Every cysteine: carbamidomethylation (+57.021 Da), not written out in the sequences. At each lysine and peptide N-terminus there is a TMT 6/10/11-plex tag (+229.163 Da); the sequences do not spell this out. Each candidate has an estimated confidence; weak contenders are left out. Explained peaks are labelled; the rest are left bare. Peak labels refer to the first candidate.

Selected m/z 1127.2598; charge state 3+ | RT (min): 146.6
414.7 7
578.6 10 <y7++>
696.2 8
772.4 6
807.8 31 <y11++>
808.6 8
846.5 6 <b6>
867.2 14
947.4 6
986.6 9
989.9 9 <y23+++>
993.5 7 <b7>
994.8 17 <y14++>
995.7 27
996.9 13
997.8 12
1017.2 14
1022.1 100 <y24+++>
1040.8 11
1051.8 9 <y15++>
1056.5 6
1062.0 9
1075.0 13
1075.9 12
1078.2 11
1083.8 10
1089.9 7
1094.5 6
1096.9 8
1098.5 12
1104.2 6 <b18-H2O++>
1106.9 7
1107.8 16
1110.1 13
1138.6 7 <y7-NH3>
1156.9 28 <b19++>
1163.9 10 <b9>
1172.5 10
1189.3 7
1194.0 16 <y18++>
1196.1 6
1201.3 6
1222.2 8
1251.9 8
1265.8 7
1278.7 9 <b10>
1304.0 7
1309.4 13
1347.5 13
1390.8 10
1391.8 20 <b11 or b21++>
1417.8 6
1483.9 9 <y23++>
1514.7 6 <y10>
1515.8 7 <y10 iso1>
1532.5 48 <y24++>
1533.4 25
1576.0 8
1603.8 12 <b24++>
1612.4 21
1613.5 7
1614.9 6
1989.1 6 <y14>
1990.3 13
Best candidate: SPPYTAFLGN[Deamidated]LPYDVTEESIKEFFR (55%); or SPPYTAFLGNLPYDVTEESIKEFFR picked at isotope +1 (5%)

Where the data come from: The sample derives from Homo sapiens. Protease: trypsin. MS2 spectra: CID, acquired on Orbitrap Fusion. Fragment masses are of low resolution, good to about 0.5 m/z.